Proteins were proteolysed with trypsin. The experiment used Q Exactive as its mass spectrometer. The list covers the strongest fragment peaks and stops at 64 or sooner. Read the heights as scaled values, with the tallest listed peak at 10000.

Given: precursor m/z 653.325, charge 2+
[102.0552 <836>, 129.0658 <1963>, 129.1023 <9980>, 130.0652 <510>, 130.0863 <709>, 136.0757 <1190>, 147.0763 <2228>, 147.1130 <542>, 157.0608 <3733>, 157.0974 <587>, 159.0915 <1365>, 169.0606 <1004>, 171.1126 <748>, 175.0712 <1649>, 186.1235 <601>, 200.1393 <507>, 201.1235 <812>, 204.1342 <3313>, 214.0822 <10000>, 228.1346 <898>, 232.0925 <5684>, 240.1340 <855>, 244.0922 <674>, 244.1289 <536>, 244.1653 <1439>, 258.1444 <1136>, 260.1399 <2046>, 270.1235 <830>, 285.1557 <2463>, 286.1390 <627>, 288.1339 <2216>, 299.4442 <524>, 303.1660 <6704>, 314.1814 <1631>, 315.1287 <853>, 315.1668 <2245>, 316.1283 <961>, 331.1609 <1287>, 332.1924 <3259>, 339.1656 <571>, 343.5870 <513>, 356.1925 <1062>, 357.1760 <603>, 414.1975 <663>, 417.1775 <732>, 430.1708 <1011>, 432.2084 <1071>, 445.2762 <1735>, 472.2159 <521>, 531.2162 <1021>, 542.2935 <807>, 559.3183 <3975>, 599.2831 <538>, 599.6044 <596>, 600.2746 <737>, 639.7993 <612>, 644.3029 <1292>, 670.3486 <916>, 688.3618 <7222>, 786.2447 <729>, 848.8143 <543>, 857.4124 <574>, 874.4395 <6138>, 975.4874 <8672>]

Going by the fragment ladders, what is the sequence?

Precursor m/z 653.325, charge 2+, neutral mass 1304.635 Da.

y ions read from the C-terminal end; the starting point is water plus a proton (19.018):
y1 147.1130: +128.0952 = K
y2 204.1342: +57.0212 = G
y3 332.1924: +128.0582 = Q
y4 445.2762: +113.0838 = L/I
y5 559.3183: +114.0421 = N
y6 688.3618: +129.0435 = E
y7 874.4395: +186.0777 = W
y8 975.4874: +101.0479 = T
MH+ minus the last y ion: 330.16 = a stretch of undetermined residues

b series, N-terminal end first, starting from the mass of a proton (1.007):
b2 175.0712: +174.0639 = possibly S + S
b3 232.0925: +57.0213 = G
b4 331.1609: +99.0684 = V
b5 432.2084: +101.0475 = T

Putting the steps together: <174.0639>GVTWENLQGK. This is not a full sequence. Read L as L or I.

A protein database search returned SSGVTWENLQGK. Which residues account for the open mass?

The gap of 174.0639 is SS, calculated 174.064.
Peptide mass: 1304.636 Da (calculated).

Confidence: 99%
Peak annotations: 102.0552 -> imm(E) | 129.1023 -> y1-H2O | 130.0863 -> y1-NH3 | 147.0763 -> a2 | 147.1130 -> y1 | 157.0608 -> b2-H2O | 157.0974 -> GV internal | 159.0915 -> imm(W) | 175.0712 -> b2 | 186.1235 -> y2-H2O | 200.1393 -> NL-CO internal | 201.1235 -> VT internal | 204.1342 -> y2 | 214.0822 -> b3-H2O | 228.1346 -> NL internal | 232.0925 -> b3 | 240.1340 -> GVT-H2O internal | 244.0922 -> EN internal | 244.1289 -> SGV internal | 258.1444 -> GVT internal | 260.1399 -> TW-CO internal | 270.1235 -> TW-H2O internal | 288.1339 -> TW internal | 303.1660 -> a4 | 314.1814 -> y3-H2O | 315.1668 -> y3-NH3 | 316.1283 -> WE internal | 331.1609 -> b4 | 332.1924 -> y3 | 339.1656 -> ENL-H2O internal | 356.1925 -> NLQ internal | 357.1760 -> ENL internal | 414.1975 -> b5-H2O | 417.1775 -> TWE internal | 430.1708 -> WEN internal | 432.2084 -> b5 | 445.2762 -> y4 | 531.2162 -> TWEN internal | 542.2935 -> y5-NH3 | 559.3183 -> y5 | 600.2746 -> b6-H2O | 670.3486 -> y6-H2O | 688.3618 -> y6 | 857.4124 -> y7-NH3 | 874.4395 -> y7 | 975.4874 -> y8